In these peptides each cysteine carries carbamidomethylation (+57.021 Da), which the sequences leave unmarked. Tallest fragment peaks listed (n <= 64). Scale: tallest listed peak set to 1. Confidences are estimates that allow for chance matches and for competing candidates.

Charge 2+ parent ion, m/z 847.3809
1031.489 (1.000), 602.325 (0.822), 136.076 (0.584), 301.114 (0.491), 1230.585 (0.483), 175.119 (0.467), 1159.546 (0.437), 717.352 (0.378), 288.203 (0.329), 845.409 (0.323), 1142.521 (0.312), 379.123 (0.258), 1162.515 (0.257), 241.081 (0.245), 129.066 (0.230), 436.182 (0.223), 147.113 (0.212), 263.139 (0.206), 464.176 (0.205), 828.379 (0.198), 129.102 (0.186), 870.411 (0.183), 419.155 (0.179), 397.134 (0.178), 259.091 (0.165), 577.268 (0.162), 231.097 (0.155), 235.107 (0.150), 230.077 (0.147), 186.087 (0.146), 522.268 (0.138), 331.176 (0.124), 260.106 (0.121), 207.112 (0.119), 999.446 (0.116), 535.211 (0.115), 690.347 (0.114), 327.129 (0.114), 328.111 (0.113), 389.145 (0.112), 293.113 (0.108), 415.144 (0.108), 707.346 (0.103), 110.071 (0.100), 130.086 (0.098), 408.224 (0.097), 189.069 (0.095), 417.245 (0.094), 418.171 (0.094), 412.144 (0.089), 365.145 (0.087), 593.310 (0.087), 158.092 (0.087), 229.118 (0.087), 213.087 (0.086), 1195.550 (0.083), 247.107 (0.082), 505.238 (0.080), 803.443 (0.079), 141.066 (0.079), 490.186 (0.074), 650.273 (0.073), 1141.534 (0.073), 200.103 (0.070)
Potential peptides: {"AGGDYAQWQDGQEIR": "99%"}
PTMs: none; Molecular formula: C72H104N22O26; Theoretical neutral mass: 1692.7492 Da; Precursor mass error: -1.2 ppm; Intensity explained: 59%; Bond coverage: 12 of 14; Organism: Spodoptera frugiperda; Observed mass: 1692.747 Da
Peak annotations:
1031.489 (1.000) y8, 602.325 (0.822) y5, 136.076 (0.584) Y immonium, 301.114 (0.491) b4, 1230.585 (0.483) y10, 175.119 (0.467) y1, 1159.546 (0.437) y9, 717.352 (0.378) y6, 288.203 (0.329) y2, 845.409 (0.323) y7, 1142.521 (0.312) y9-NH3, 379.123 (0.258) n/a, 1162.515 (0.257) n/a, 241.081 (0.245) n/a, 129.066 (0.230) b2, 436.182 (0.223) a5, 147.113 (0.212) n/a, 263.139 (0.206) n/a, 464.176 (0.205) b5, 828.379 (0.198) y7-NH3, 129.102 (0.186) n/a, 870.411 (0.183) n/a, 419.155 (0.179) n/a, 397.134 (0.178) n/a, 259.091 (0.165) n/a, 577.268 (0.162) n/a, 231.097 (0.155) n/a, 235.107 (0.150) int(YA), 230.077 (0.147) int(GGD), 186.087 (0.146) b3, 522.268 (0.138) n/a, 331.176 (0.124) n/a, 260.106 (0.121) n/a, 207.112 (0.119) int(YA-CO), 999.446 (0.116) n/a, 535.211 (0.115) b6, 690.347 (0.114) n/a, 327.129 (0.114) n/a, 328.111 (0.113) n/a, 389.145 (0.112) n/a, 293.113 (0.108) n/a, 415.144 (0.108) n/a, 707.346 (0.103) n/a, 110.071 (0.100) n/a, 130.086 (0.098) n/a, 408.224 (0.097) n/a, 189.069 (0.095) n/a, 417.245 (0.094) y3, 418.171 (0.094) n/a, 412.144 (0.089) n/a, 365.145 (0.087) n/a, 593.310 (0.087) n/a, 158.092 (0.087) a3, 229.118 (0.087) n/a, 213.087 (0.086) n/a, 1195.550 (0.083) n/a, 247.107 (0.082) n/a, 505.238 (0.080) n/a, 803.443 (0.079) n/a, 141.066 (0.079) n/a, 490.186 (0.074) n/a, 650.273 (0.073) n/a, 1141.534 (0.073) y9-H2O, 200.103 (0.070) int(AQ)

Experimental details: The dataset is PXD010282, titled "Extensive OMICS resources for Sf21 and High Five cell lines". Organisms in this study: Spodoptera frugiperda and Trichoplusia ni. Sample conditions: strain: Sf21; material: cells; extract: tryptic peptides, high pH reversed-phase prefractionated; method: MaxQuant Andromeda peak list, HCD FTMS. The proteins were cleaved with trypsin. Fragments with a clear isotope pattern were recalculated as singly charged ions.